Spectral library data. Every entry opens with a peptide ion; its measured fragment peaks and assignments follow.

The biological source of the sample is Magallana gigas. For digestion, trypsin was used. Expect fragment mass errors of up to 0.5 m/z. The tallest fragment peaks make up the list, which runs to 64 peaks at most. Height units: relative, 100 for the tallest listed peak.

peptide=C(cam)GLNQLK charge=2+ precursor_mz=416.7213
mz:129.17 int:2, mz:130.18 int:2 (y1-NH3), mz:147.14 int:7 (y1), mz:175.21 int:1, mz:190.18 int:1,
mz:201.09 int:2, mz:218.08 int:8 (b2), mz:242.44 int:3, mz:260.27 int:8 (y2), mz:261.36 int:1,
mz:286.27 int:2, mz:303.34 int:2, mz:308.47 int:1, mz:314.06 int:2, mz:331.23 int:17 (b3),
mz:332.16 int:1, mz:336.88 int:1, mz:370.40 int:2, mz:371.33 int:1, mz:377.10 int:2,
mz:386.35 int:1, mz:388.36 int:4 (y3), mz:389.42 int:1 (y3 M+1), mz:391.16 int:5, mz:391.80 int:1,
mz:394.37 int:3, mz:399.52 int:6, mz:400.36 int:3, mz:405.27 int:2, mz:407.97 int:100 (precursor-H2O++),
mz:408.83 int:13, mz:409.86 int:2, mz:411.09 int:1, mz:428.20 int:1, mz:445.22 int:4 (b4),
mz:462.35 int:1, mz:468.61 int:1, mz:485.34 int:2 (y4-NH3), mz:502.36 int:30 (y4), mz:503.28 int:7 (y4 M+1),
mz:519.92 int:1, mz:539.20 int:1, mz:556.27 int:6 (b5-NH3), mz:557.20 int:2 (b5-NH3 M+1), mz:573.25 int:6 (b5),
mz:590.13 int:1, mz:598.54 int:1, mz:615.42 int:19 (y5), mz:616.48 int:6 (y5 M+1), mz:620.43 int:1,
mz:652.34 int:3, mz:653.42 int:2, mz:658.40 int:2, mz:668.37 int:2, mz:669.33 int:9 (b6-NH3),
mz:670.39 int:3 (b6-NH3 M+1), mz:672.45 int:5 (y6), mz:673.48 int:2 (y6 M+1), mz:685.38 int:1, mz:686.33 int:4 (b6),
mz:687.34 int:3, mz:702.50 int:1
Probability: 99%